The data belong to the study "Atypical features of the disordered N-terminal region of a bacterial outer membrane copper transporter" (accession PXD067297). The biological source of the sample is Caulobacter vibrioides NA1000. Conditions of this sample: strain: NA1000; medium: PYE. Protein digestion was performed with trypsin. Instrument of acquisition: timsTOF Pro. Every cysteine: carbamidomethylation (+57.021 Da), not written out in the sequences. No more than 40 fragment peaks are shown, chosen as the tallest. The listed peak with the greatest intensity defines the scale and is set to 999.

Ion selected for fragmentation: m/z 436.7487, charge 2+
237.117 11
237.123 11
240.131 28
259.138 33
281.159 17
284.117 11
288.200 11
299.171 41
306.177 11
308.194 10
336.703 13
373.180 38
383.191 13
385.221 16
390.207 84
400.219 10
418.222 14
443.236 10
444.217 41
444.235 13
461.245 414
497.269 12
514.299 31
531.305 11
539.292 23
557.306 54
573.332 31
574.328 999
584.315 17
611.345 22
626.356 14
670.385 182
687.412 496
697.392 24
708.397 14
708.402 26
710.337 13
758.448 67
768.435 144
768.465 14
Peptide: NAILANTR [0.99]
Matched intensity: 82%
Backbone bonds with an ion: 5 of 7
Protein: TonB-dependent outer membrane receptor ChvT (chvT, A0A0H3CCA6)
Protein's organism: Caulobacter vibrioides
Assignments: y3 at 390.207, y4 at 461.245, y5 at 574.328, y6 at 687.412, y7 at 758.448, b3 at 299.171, y2-NH3 at 259.138, y3-NH3 at 373.180, y4-H2O at 443.236, y4-NH3 at 444.217, y5-NH3 at 557.306, y6-NH3 at 670.385, b3-H2O at 281.159, LANT internal at 400.219